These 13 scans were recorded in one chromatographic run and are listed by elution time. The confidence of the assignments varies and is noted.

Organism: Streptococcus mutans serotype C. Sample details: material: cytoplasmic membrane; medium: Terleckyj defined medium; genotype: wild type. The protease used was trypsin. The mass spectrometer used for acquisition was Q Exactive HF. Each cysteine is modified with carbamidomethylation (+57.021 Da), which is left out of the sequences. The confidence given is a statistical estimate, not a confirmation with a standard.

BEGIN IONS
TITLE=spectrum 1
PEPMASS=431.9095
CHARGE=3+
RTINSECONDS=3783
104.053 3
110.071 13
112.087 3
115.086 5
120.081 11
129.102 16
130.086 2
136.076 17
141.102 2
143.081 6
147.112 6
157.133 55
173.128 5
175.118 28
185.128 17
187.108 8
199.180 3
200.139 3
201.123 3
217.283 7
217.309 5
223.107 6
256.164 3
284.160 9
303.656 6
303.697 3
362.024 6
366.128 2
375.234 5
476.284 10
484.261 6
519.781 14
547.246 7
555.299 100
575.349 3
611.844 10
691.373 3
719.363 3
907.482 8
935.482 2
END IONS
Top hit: ALAAAGLEVTSIR with a sodium ion in place of a proton (+21.982 Da) (unlocalised)
Confidence in the match: 90%
Lower-ranked matches: none found
Peaks accounted for: 175.118 y1; 375.234 y3; 476.284 y4; 575.349 y5; 484.261 y9^2; 519.781 y10^2; 555.299 y11^2; 611.844 y12^2; 185.128 b2; 256.164 b3; 719.363 b8; 157.133 a2; 691.373 a8; 115.086 int. AA-28; 143.081 int. AA; 173.128 int. VT-28; 201.123 int. VT; 112.087 Imm-R-17

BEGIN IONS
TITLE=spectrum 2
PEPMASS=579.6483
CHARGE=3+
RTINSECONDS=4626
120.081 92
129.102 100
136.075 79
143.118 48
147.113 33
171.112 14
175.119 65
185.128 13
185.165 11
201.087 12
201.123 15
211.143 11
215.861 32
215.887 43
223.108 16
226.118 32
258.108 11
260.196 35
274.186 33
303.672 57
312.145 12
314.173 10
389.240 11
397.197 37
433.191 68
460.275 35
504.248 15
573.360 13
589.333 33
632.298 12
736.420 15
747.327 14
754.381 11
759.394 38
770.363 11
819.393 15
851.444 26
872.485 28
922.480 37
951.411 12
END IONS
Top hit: IKAEFPQADYLAELK via the M+1 peak
Confidence in the match: 98%
Lower-ranked matches: none found
Modifications: none
Peaks accounted for: 147.113 y1; 260.196 y2; 389.240 y3; 460.275 y4; 573.360 y5; 736.420 y6; 851.444 y7; 922.480 y8; 589.333 b5; 129.102 y1-18; 120.081 Imm-F; 136.075 Imm-Y

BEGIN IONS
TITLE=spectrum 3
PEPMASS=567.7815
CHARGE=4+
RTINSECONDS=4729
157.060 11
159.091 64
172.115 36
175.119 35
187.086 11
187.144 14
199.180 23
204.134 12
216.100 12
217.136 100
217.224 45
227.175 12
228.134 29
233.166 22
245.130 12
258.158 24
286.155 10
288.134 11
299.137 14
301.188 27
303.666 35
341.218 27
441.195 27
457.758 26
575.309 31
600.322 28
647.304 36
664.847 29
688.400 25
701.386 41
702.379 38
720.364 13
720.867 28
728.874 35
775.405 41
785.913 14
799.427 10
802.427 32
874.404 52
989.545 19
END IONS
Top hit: VWEWKDEYAATIKEQWGK via the M+1 peak
Confidence in the match: 80%
Lower-ranked matches: none found
Peaks accounted for: 204.134 y2; 647.304 y5; 775.405 y6; 989.545 y8; 286.155 b2; 258.158 a2; 159.091 Imm-W

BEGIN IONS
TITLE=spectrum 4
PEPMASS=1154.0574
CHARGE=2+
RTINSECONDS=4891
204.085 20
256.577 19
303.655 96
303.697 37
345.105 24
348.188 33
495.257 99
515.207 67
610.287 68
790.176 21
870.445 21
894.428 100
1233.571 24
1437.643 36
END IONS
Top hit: AVDNDIKNWQEVGNLDFGGSK via the M+1 peak
Confidence in the match: 90%
Lower-ranked matches: none found
Modifications: none
Peaks accounted for: 348.188 y4; 495.257 y5; 610.287 y6; 894.428 y9; 515.207 b5; 870.445 b8; 1233.571 y12-17; 345.105 int. DND

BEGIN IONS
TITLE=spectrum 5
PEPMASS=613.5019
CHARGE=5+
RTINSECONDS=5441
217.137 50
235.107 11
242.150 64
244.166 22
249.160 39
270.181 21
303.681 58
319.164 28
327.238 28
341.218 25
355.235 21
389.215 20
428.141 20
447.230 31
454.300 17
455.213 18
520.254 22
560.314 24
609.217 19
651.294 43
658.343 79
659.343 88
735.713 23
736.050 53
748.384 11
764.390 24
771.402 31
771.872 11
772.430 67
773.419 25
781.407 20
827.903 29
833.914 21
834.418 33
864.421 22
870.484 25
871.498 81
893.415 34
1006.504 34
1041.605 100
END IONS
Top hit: DGDSAYLVTNN(deam)HVVKDAEKLEIMMANGK
Confidence in the match: 30%
Lower-ranked matches: DGDSAYLVTN(deam)NHVVKDAEKLEIMMANGK, probability 30%; DGDSAYLVTNNHVVKDAEKLEIMMANGK via the M+1 peak, probability 25%
Peaks accounted for, assuming the first: 389.215 y4; 520.254 y5; 651.294 y6; 764.390 y7; 893.415 y8; 1006.504 y9; 748.384 y20^3; 781.407 y21^3; 609.217 b6; 659.343 y12-17^2; 428.141 b5-18; 327.238 int. VVK

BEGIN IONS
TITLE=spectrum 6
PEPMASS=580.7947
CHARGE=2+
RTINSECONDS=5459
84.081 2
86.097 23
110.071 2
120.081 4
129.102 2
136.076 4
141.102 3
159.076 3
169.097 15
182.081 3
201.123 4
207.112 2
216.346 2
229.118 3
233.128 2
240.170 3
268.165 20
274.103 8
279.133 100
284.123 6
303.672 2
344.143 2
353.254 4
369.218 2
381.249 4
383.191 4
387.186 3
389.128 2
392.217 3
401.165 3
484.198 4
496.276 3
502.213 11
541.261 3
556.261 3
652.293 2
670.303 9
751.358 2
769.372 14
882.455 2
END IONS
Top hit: TGDLDPAVIPY
Confidence in the match: 99%
Lower-ranked matches: none found
Modifications: none
Precursor error: -1.1 ppm
Cleavage: one end was not made by the enzyme
Peaks accounted for: 182.081 y1; 279.133 y2; 392.217 y3; 159.076 b2; 274.103 b3; 387.186 b4; 502.213 b5; 670.303 b7; 769.372 b8; 882.455 b9; 484.198 b5-18; 652.293 b7-18; 751.358 b8-18; 141.102 int. PA-28; 169.097 int. PA; 201.123 int. DL-28; 229.118 int. DL; 268.165 int. PAV; 284.123 int. DPA; 344.143 int. DLD; 381.249 int. PAVI; 383.191 int. DPAV; 401.165 int. GDLD; 86.097 Imm-L/I; 136.076 Imm-Y

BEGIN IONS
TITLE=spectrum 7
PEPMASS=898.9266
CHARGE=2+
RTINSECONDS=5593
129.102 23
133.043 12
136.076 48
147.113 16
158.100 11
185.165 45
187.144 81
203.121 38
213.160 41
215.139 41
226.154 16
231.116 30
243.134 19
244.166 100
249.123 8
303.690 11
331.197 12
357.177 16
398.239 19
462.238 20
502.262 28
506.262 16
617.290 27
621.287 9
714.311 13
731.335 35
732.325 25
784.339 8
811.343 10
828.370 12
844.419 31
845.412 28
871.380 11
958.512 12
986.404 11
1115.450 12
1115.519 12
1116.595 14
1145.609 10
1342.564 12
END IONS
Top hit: LVIENLEDSYN(deam)FDPK
Confidence in the match: 99%
Lower-ranked matches: none found
Modifications: deamidation on N11
Precursor error: -7.2 ppm
Peaks accounted for: 147.113 y1; 244.166 y2; 506.262 y4; 621.287 y5; 784.339 y6; 871.380 y7; 986.404 y8; 1115.450 y9; 1342.564 y11; 213.160 b2; 129.102 y1-18; 226.154 y2-18; 185.165 a2; 357.177 int. IEN; 136.076 Imm-Y

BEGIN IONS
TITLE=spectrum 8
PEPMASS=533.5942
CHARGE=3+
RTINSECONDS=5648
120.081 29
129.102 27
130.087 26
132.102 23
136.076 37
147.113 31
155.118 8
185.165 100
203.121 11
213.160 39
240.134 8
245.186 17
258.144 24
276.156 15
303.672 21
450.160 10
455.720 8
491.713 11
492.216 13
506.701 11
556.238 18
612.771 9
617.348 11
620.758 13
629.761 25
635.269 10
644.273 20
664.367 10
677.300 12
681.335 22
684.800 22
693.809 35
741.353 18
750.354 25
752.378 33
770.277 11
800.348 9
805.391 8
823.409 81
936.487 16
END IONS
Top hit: VLVMESVADELVEK with a calcium ion in place of two protons (+37.947 Da) (unlocalised)
Confidence in the match: 40%
Lower-ranked matches: none found
Peaks accounted for: 147.113 y1; 276.156 y2; 617.348 y5; 644.273 y11^2; 693.809 y12^2; 750.354 y13^2; 213.160 b2; 129.102 y1-18; 130.087 y1-17; 258.144 y2-18; 635.269 y11-18^2; 684.800 y12-18^2; 741.353 y13-18^2; 185.165 a2

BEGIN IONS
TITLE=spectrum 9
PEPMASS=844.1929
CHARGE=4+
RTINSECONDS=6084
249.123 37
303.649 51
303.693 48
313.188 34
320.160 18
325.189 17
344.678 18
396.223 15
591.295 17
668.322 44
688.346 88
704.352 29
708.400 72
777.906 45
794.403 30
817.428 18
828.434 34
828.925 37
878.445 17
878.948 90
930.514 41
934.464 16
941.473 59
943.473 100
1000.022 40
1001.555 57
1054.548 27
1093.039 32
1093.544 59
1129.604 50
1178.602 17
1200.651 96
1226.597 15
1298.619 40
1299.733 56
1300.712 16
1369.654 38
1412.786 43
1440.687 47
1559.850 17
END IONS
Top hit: VVNPLGQPVDGLGEIETTATRPVEAAAPGVMQ(deam)R
Confidence in the match: 85%
Lower-ranked matches: none found
Modifications: deamidation on Q32
Precursor error: +2.3 ppm
Peaks accounted for: 591.295 y5; 688.346 y6; 344.678 y6^2; 1226.597 y12; 777.906 y15^2; 828.434 y16^2; 878.948 y17^2; 943.473 y18^2; 1000.022 y19^2; 1093.039 y21^2; 313.188 b3; 708.400 b7; 934.464 y18-18^2; 1001.555 b10-18; 325.189 int. NPL; 396.223 int. PLGQ; 1093.544 y21^2 M+1

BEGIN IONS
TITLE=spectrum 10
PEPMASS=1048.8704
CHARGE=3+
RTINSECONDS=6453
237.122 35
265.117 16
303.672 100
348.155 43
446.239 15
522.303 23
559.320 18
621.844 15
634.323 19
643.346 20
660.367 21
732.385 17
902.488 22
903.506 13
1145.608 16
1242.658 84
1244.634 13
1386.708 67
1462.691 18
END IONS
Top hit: TYTVTLAEGSTTSMLTVGSPSGVEITINGQK via the M+2 peak
Confidence in the match: 90%
Lower-ranked matches: none found
Modifications: none
Peaks accounted for: 446.239 y4; 559.320 y5; 660.367 y6; 902.488 y8; 1145.608 y11; 1242.658 y12; 621.844 y12^2; 1386.708 y14; 265.117 b2; 643.346 y6-17; 348.155 b3-18; 732.385 b7-18; 237.122 a2

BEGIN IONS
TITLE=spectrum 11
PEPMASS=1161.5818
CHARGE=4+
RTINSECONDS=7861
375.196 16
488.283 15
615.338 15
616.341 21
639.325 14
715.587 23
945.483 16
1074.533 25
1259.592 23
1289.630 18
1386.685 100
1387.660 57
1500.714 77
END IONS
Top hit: MKQMFLSTATEFKEIETFEPGAWINLVNPSQEESLQIAER via the M+1 peak
Confidence in the match: 50%
Lower-ranked matches: none found
Peaks accounted for: 375.196 y3; 488.283 y4; 616.341 y5; 945.483 y8; 1074.533 y9; 1289.630 y11; 1386.685 y12; 1500.714 y13; 639.325 int. PGAWIN

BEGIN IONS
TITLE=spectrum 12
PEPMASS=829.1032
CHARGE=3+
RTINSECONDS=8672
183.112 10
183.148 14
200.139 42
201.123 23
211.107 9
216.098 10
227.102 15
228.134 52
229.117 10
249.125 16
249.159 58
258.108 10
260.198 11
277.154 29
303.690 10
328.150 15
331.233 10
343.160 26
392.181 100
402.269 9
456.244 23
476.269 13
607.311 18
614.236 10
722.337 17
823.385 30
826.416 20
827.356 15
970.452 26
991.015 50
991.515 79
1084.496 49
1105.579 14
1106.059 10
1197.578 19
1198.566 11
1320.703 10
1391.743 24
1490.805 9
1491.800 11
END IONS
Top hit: LYDIPETYVAELNLNALEAALK + a sodium ion in place of a proton (+21.982 Da) (site open)
Confidence in the match: 40%
Lower-ranked matches: none found
Peaks accounted for: 260.198 y2; 331.233 y3; 402.269 y4; 1320.703 y12; 1391.743 y13; 1490.805 y14; 991.015 y18^2; 277.154 b2; 392.181 b3; 249.159 a2; 328.150 int. PET; 991.515 y18^2 M+1; 1491.800 y14 M+1

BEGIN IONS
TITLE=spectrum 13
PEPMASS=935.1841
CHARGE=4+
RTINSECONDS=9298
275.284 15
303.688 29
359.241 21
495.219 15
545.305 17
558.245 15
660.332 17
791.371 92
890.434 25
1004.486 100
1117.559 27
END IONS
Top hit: SEGNAVWLDADKTSPYEMYQFWLNVMDADAIR via the M+2 peak
Confidence in the match: 85%
Lower-ranked matches: none found
Modifications: none
Peaks accounted for: 359.241 y3; 545.305 y5; 660.332 y6; 791.371 y7; 890.434 y8; 1004.486 y9; 1117.559 y10; 558.245 b6